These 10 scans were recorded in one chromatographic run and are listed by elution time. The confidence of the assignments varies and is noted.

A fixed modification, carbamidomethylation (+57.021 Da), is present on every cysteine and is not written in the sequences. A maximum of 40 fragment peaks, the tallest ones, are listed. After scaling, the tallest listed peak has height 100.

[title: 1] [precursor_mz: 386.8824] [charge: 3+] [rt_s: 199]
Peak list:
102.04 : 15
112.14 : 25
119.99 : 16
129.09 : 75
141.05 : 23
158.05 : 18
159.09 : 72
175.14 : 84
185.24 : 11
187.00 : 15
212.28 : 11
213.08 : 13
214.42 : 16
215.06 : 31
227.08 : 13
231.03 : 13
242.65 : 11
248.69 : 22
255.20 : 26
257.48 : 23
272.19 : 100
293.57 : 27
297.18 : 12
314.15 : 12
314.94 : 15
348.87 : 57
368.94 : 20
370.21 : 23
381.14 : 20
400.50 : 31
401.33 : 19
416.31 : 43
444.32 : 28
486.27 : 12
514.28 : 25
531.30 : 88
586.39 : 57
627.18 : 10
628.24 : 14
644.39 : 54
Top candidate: DREINSLRR (confidence 80%); else something unlisted (confidence 20%)
Precursor neutral mass: 1157.625 Da
Fragment matches: y1 (175.14); b4-H2O²⁺ (248.69); b2 (272.19); b5²⁺ or y5-NH3²⁺ (314.94); y8³⁺ (348.87); precursor-H2O³⁺ (381.14); y3 (444.32); b4 (514.28); y4 (531.30); b5 (628.24)

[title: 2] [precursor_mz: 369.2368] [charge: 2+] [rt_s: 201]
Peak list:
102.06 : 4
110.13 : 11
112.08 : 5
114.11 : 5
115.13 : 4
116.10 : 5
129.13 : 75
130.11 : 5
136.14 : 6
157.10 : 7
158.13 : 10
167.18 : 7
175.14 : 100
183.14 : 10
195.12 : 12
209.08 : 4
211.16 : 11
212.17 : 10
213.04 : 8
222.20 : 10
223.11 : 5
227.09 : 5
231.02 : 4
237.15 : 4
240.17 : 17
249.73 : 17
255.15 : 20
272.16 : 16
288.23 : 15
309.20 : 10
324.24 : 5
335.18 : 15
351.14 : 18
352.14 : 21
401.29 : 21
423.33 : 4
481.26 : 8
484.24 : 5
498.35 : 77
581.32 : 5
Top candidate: no confident match
Precursor neutral mass: 736.459 Da

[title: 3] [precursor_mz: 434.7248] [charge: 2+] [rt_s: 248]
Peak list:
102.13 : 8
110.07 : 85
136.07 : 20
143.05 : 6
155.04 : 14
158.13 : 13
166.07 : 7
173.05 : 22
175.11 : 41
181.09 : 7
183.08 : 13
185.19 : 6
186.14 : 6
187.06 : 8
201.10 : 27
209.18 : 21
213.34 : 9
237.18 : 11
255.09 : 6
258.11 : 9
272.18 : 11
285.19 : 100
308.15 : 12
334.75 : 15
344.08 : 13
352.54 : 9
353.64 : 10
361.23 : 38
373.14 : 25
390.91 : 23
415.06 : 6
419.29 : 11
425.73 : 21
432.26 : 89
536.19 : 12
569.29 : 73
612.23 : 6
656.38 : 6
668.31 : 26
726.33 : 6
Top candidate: EAVHAWR (confidence 90%)
Chemical formula: C39H57N13O10 | Matched intensity: 71% | Precursor neutral mass: 867.435 Da
Fragment matches: a1 (102.13); imm H (110.07); y1-NH3 (158.13); a2 (173.05); y1 (175.11); b2-H2O (183.08); b2 (201.10); a3 (272.18); y4²⁺ (285.19); y5²⁺ (334.75); y2-NH3 (344.08); y2 (361.23); b4-H2O (419.29); precursor-H2O²⁺ (425.73); y3 (432.26); y4 (569.29); y5 (668.31)

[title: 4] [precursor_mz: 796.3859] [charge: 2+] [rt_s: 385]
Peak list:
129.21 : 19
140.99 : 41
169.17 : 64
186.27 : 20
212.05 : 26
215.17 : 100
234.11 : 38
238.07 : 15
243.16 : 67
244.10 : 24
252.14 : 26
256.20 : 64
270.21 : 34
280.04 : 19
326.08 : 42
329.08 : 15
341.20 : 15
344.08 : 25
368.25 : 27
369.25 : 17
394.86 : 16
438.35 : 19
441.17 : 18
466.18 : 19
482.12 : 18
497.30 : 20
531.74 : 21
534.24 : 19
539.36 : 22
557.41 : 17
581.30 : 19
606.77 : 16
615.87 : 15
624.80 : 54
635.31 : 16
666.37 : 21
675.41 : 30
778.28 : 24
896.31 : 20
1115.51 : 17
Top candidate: ELTPASPTCTNSVSK (confidence 99%)
Chemical formula: C65H110N18O26S | Matched intensity: 47% | Precursor neutral mass: 1590.757 Da
Fragment matches: a2 (215.17); y2 (234.11); b2 (243.16); b3-H2O (326.08); b3 (344.08); b4 (441.17); y9²⁺ (497.30); y5 (534.24); b6-H2O (581.30); y12-H2O²⁺ (615.87); y12²⁺ (624.80); y6 (635.31); y13-H2O²⁺ (666.37); y13²⁺ (675.41); y7-NH3 (778.28); y8 (896.31)

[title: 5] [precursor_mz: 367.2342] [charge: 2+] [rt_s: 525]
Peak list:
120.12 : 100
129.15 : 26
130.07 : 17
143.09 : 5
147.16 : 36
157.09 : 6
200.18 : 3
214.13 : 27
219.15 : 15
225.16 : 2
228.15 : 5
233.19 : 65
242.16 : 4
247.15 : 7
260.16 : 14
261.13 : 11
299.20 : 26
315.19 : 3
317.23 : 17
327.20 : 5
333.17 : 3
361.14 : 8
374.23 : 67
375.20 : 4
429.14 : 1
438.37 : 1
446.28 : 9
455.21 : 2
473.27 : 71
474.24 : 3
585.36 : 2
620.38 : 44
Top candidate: unassigned
Precursor neutral mass: 732.454 Da

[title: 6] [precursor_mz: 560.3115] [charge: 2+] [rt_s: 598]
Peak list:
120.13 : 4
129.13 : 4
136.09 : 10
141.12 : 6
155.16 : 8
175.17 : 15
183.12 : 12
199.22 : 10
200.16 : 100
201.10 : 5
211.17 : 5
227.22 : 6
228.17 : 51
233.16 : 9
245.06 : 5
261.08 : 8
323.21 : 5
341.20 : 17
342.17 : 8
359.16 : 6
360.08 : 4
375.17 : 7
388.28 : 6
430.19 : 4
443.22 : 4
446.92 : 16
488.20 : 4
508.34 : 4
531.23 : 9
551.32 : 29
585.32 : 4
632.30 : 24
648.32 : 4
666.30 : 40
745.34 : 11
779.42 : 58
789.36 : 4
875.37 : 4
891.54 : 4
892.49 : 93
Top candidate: LNFLTTAPSR (confidence 98%)
Chemical formula: C50H82N14O15 | Matched intensity: 64% | Precursor neutral mass: 1118.608 Da
Fragment matches: imm F (120.13); y1 (175.17); a2 (200.16); b2-NH3 (211.17); b2 (228.17); y2-NH3 (245.06); y3-H2O (341.20); y3 (359.16); b3 (375.17); y4 (430.19); y8²⁺ (446.92); b4 (488.20); y5 (531.23); precursor-H2O²⁺ (551.32); y6 (632.30); y7 (745.34); y8-NH3 (875.37); y8 (892.49)

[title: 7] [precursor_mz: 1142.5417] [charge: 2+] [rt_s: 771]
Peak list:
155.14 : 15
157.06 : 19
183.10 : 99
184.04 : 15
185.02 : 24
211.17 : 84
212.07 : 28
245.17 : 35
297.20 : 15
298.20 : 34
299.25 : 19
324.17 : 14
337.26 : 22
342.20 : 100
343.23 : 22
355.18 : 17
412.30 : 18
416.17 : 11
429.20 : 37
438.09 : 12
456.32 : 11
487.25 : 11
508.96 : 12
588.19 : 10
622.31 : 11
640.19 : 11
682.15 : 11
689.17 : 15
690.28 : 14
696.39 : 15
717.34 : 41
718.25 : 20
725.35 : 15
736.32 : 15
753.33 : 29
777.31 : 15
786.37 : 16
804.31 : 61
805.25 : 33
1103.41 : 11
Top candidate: RAGMATESPSDSPEDGPGLSPLL (confidence 99%)
Chemical formula: C95H154N26O37S | Matched intensity: 52% | Precursor neutral mass: 2283.069 Da
Fragment matches: b2-NH3 (211.17); y2 (245.17); y3-H2O (324.17); y3 (342.20); b4 (416.17); y4 (429.20); b5 (487.25); b6 (588.19); y7 (696.39); b7 (717.34); b7 13C (718.25); y8 (753.33); b8-H2O (786.37); b8 (804.31); b8 13C (805.25); b11 (1103.41)

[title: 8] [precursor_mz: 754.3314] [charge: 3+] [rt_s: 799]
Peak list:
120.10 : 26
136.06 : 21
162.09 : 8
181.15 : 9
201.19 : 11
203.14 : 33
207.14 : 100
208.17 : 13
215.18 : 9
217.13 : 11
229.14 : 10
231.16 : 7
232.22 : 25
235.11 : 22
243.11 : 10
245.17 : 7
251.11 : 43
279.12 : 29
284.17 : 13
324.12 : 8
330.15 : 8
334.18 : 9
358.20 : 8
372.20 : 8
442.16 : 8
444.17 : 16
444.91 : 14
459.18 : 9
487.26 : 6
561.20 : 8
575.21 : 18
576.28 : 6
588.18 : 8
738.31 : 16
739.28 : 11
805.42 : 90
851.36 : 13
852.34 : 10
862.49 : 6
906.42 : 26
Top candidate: not identified
Precursor neutral mass: 2259.972 Da

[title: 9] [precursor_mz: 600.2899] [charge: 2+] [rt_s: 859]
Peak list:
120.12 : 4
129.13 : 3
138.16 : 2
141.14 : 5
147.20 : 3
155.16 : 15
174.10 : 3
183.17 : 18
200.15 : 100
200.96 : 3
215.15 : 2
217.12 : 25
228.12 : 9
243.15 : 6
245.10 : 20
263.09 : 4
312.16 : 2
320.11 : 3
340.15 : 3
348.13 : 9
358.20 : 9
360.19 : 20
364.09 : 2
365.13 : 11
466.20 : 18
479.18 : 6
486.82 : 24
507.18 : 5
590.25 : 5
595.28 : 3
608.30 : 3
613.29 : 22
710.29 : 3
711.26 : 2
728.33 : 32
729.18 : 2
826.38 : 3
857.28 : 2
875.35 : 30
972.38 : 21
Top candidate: no peptide assigned
Precursor neutral mass: 1198.565 Da

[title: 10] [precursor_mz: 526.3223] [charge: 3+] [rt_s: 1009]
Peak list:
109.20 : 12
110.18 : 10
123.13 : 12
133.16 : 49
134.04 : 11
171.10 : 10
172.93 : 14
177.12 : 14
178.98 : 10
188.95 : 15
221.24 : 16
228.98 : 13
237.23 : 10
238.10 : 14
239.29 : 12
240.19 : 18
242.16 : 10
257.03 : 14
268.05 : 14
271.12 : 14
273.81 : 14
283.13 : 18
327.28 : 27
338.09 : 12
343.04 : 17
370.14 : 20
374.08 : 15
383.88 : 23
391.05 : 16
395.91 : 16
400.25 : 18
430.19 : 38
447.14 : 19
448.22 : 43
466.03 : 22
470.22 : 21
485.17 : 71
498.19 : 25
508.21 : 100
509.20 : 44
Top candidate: no confident match
Precursor neutral mass: 1575.945 Da

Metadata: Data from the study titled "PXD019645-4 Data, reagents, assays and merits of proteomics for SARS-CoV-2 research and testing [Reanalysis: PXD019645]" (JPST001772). Peptides were generated by digestion with trypsin. The instrument in this experiment was Orbitrap Fusion Lumos. Fragment tolerance: 0.5 m/z.